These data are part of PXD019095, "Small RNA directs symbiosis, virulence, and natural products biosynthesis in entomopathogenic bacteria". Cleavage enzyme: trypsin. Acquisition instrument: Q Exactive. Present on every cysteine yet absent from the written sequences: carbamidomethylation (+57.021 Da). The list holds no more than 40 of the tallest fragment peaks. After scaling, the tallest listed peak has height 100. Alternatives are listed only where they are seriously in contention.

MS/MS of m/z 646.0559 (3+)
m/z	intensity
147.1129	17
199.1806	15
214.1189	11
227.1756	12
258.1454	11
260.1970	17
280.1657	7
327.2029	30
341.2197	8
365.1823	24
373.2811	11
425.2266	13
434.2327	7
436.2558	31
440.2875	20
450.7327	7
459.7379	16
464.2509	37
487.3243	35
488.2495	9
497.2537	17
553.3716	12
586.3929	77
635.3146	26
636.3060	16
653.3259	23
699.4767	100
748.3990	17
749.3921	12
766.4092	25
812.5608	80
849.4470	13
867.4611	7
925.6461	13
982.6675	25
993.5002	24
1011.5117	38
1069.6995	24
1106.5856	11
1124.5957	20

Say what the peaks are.
- 147.1129: y1
- 260.1970: y2
- 373.2811: y3
- 487.3243: y4
- 586.3929: y5
- 699.4767: y6
- 812.5608: y7
- 925.6461: y8
- 982.6675: y9
- 1069.6995: y10
- 653.3259: b7
- 766.4092: b8
- 867.4611: b9
- 1011.5117: b11
- 1124.5957: b12
- 365.1823: b4-17
- 464.2509: b5-17
- 635.3146: b7-18
- 748.3990: b8-18
- 849.4470: b9-18
- 993.5002: b11-18
- 1106.5856: b12-18
- 199.1806: internal-LL-28
- 214.1189: internal-VN
- 227.1756: internal-LL
- 258.1454: internal-SGL
- 327.2029: internal-LVN
- 341.2197: internal-NLL
- 440.2875: internal-LLVN
- 749.3921: b8-18 isotope

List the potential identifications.
  QPVGVGDLTSGLLLVNLLK [99%]